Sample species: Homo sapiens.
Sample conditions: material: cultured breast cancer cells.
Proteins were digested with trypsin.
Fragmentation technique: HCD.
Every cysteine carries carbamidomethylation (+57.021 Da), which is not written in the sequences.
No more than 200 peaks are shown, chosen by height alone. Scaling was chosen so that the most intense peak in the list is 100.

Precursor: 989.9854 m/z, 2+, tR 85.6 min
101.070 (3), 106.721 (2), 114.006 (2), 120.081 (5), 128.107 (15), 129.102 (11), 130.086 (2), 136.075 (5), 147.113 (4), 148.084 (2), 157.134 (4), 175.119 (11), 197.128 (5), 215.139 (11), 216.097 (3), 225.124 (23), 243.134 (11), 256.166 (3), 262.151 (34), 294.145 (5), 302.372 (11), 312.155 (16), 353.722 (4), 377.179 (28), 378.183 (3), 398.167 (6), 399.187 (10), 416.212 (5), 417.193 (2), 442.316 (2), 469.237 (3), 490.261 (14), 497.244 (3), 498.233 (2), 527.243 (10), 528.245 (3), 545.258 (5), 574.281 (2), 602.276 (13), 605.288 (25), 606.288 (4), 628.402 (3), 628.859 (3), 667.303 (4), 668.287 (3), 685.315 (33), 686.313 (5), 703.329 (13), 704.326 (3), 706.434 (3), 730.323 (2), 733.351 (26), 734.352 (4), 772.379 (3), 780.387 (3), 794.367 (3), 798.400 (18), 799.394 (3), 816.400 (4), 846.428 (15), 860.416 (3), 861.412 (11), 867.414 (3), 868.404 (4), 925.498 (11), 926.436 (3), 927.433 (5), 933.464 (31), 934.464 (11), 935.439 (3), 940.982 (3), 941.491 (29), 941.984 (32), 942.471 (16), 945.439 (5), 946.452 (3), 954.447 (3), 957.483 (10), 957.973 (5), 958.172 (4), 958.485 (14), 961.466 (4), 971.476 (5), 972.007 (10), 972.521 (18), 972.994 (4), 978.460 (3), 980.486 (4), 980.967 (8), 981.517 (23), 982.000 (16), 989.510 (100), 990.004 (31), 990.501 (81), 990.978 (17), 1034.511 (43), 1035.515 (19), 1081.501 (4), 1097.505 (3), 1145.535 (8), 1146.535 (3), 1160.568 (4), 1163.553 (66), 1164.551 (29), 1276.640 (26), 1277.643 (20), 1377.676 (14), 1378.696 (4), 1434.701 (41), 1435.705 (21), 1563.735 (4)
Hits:
- [+42.0106]-LSSSQGTIETSLQDIDSR | 0.99
Molecular formula: C80H135N23O35 | Calculated mass: 1977.9491 Da | Bonds covered: 15 of 17
Fragment assignments:
mz,ion
175.119,y1
262.151,y2
377.179,y3
490.261,y4
605.288,y5
733.351,y6
846.428,y7
933.464,y8
1034.511,y9
1163.553,y10
1276.640,y11
1377.676,y12
1434.701,y13
243.134,b2
417.193,b4
545.258,b5
602.276,b6
703.329,b7
816.400,b8
945.439,b9
1145.535,y10-H2O
860.416,y16-NH3^2+
225.124,b2-H2O
312.155,b3-H2O
399.187,b4-H2O
527.243,b5-H2O
685.315,b7-H2O
798.400,b8-H2O
927.433,b9-H2O
128.107,a1
215.139,a2
574.281,a6
980.967,parent-H2O^2+
216.097,SQ internal
101.070,imm Q
378.183,y3 iso1
528.245,b5-H2O iso1
606.288,y5 iso1
686.313,b7-H2O iso1
704.326,b7 iso1
734.352,y6 iso1
934.464,y8 iso1
1035.515,y9 iso1
1146.535,y10-H2O iso1
1164.551,y10 iso1
1277.643,y11 iso1
1435.705,y13 iso1